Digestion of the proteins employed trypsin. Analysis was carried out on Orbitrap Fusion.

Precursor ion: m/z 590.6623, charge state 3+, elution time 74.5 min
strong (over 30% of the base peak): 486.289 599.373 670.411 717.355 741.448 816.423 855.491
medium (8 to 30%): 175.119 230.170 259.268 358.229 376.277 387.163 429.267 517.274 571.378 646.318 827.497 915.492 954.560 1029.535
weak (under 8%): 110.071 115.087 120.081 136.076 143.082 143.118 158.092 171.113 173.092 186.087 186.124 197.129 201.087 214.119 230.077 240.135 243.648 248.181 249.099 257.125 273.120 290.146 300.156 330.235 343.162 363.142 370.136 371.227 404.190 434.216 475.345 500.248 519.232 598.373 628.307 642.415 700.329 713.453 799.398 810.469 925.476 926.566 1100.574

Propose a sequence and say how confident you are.
(+229.16)-QAGIAANVVAEINDR
Certainty: 0.99

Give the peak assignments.
y(1) at 175.119; y(2) at 290.146; y(3) at 404.190; y(4) at 517.274; y(5) at 646.318; y(6) at 717.355; y(7) at 816.423; y(8) at 915.492; y(9) at 1029.535; y(10) at 1100.574; b(1) at 358.229; b(2) at 429.267; b(3) at 486.289; b(4) at 599.373; b(5) at 670.411; b(6) at 741.448; b(7) at 855.491; b(8) at 954.560; y(1)-NH3 at 158.092; y(2)-NH3 at 273.120; y(3)-NH3 at 387.163; y(4)-NH3 at 500.248; y(5)-H2O at 628.307; y(6)-NH3 at 700.329; y(7)-NH3 at 799.398; a(1) at 330.235; a(4) at 571.378; a(5) at 642.415; a(6) at 713.453; a(7) at 827.497; a(8) at 926.566; AA-CO internal at 115.087; AA internal at 143.082; GI-CO internal at 143.118; GI internal at 171.113; AE-CO internal at 173.092; AN internal at 186.087; NV-CO internal at 186.124; AE internal at 201.087; NV internal at 214.119; ND internal at 230.077; AAN internal at 257.125; VAE internal at 300.156; IND internal at 343.162; cleaved tag at 230.170

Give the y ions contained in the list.
y1, y2, y3, y4, y5, y6, y7, y8, y9 and y10.

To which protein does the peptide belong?
Pyruvate dehydrogenase E1 component subunit beta (pdhB, P21882), residues 266 to 280.

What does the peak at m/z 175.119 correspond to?
Identity of m/z 175.119: y(1) - the last residue (R), charge 1+.